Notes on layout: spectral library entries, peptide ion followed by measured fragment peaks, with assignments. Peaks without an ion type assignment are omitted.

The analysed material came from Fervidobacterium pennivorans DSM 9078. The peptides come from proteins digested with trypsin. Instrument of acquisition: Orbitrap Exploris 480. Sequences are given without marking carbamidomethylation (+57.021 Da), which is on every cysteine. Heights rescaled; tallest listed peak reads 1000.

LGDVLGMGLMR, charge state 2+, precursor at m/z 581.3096
143.1176; 88 = a2+ | 171.1127; 160 = b2+ | 173.0562; 22 = internal GD | 175.1186; 158 = y1+ | 185.1647; 57 = internal VL-CO |
187.1077; 161 = internal DV-CO | 213.1591; 46 = internal VL | 215.1021; 37 = internal DV | 272.1232; 135 = internal GDV | 286.1395; 714 = b3+ |
289.1330; 55 = y2-NH3+ | 357.2129; 310 = a4+ | 359.1727; 24 = internal LGMG | 385.2086; 137 = b4+ | 476.2640; 138 = y4+ |
607.3047; 122 = y5+ | 647.3018; 43 = y6-NH3+ | 664.3256; 1000 = y6+ | 777.4099; 910 = y7+ | 876.4803; 189 = y8+ |
991.5060; 129 = y9+ | 1048.5249; 280 = y10+
Probability: 99%

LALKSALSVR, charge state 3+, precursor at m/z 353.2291
157.1333; 582 = a2+ | 158.0921; 96 = y1-NH3+ | 175.1189; 451 = y1+ | 185.1284; 173 = b2+ | 274.1882; 68 = y2+ |
361.2191; 443 = y3+ | 372.2223; 57 = y7-NH3++ | 380.7370; 217 = y7++ | 437.2791; 53 = y8++ | 472.8001; 64 = y9++ |
474.3011; 155 = y4+ | 545.3425; 210 = y5+ | 632.3710; 1000 = y6+ | 760.4675; 264 = y7+
Probability: 99%